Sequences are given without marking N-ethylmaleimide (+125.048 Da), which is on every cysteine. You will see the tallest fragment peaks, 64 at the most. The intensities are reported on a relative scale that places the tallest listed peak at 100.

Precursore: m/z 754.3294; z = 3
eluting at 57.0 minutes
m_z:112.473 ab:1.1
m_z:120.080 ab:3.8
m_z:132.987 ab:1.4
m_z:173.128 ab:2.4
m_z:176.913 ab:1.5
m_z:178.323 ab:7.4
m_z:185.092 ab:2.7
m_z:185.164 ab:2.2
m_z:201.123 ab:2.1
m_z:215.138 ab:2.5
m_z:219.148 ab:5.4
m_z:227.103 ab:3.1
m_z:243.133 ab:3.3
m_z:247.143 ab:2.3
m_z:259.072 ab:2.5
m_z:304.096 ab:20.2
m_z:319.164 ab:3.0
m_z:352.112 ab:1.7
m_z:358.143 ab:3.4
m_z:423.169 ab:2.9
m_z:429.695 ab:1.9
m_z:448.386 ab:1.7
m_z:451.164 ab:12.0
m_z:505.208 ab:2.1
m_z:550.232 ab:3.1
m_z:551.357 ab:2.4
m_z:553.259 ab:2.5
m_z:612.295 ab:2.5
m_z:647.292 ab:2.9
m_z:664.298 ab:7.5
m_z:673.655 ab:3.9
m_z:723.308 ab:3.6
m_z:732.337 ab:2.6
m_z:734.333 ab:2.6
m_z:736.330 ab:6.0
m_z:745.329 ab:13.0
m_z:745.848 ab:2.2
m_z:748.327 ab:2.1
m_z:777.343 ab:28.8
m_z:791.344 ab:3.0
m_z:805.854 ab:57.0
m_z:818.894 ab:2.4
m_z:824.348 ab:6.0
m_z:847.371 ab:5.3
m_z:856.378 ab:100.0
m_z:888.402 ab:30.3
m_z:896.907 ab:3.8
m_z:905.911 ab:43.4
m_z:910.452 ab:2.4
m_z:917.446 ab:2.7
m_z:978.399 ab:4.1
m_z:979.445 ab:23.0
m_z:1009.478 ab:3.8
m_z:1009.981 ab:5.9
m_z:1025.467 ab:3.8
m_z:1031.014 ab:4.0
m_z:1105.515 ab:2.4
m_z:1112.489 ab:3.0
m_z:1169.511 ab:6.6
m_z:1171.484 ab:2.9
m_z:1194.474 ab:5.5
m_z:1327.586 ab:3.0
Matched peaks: 120.080 -> Imm-F; 173.128 -> internal VT-CO; 201.123 -> internal VT; 219.148 -> internal FV-CO; 227.103 -> internal PE; 247.143 -> internal FV; 304.096 -> b3; 423.169 -> a4; 451.164 -> b4; 550.232 -> b5; 664.298 -> y12++; 734.333 -> y5; 748.327 -> precursor-H2O+++; 777.343 -> y14++; 791.344 -> y6; 805.854 -> y15++; 847.371 -> y16-H2O++; 856.378 -> y16++; 888.402 -> y7; 896.907 -> y17-H2O++; 905.911 -> y17++; 979.445 -> y18++; 1025.467 -> y8; 1112.489 -> y9; 1169.511 -> y10; 1327.586 -> y12
Rank 1: N[Deamidated]GMFVTGPESAGSHPGPACYR - 95%
PTMs: deamidation on N1 | Matched intensity: 76% | Backbone bonds with an ion: 12 of 20 | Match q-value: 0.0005

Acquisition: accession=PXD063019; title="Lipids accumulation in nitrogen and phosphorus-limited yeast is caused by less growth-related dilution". The study's record names Yarrowia lipolytica and Rhodotorula toruloides. Recorded for this sample: strain: IFO0880; material: cells; method: label-free data-dependent acquisition, Orbitrap Fusion Lumos. The proteins were cleaved with trypsin. Method used for fragmentation: HCD.